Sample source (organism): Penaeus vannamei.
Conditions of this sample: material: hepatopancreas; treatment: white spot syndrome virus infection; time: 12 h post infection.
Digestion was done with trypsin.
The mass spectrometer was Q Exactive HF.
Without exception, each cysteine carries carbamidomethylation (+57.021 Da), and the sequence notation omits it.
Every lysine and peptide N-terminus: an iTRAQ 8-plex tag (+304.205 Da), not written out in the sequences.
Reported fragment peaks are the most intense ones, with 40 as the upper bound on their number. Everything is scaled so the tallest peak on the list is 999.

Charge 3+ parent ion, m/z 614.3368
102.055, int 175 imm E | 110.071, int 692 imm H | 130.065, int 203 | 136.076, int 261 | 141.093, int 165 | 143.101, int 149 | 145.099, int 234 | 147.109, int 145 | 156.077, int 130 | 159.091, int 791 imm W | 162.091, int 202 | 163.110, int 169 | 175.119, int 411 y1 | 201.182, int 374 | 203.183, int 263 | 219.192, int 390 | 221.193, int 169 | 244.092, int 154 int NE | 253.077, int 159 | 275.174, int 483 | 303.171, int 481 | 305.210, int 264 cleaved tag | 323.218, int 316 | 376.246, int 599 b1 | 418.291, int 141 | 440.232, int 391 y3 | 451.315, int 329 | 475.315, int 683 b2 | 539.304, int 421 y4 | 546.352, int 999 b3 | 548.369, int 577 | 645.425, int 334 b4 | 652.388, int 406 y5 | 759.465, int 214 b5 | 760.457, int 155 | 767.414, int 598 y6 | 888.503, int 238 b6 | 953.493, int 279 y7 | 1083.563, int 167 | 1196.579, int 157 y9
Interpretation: AVAVNEWDIVHQR
How sure: 0.99
Other contenders: -
Modifications: only the fixed ones
Elemental formula: C75[13C]7H129N24[15N]O23
Bonds covered: 11 of 12
Protein: Golgi-specific brefeldin A-resistance guanine nucleotide exchange factor 1 (C7M84_003735, A0A423TMF9)
Order taken from the database: H11-Q12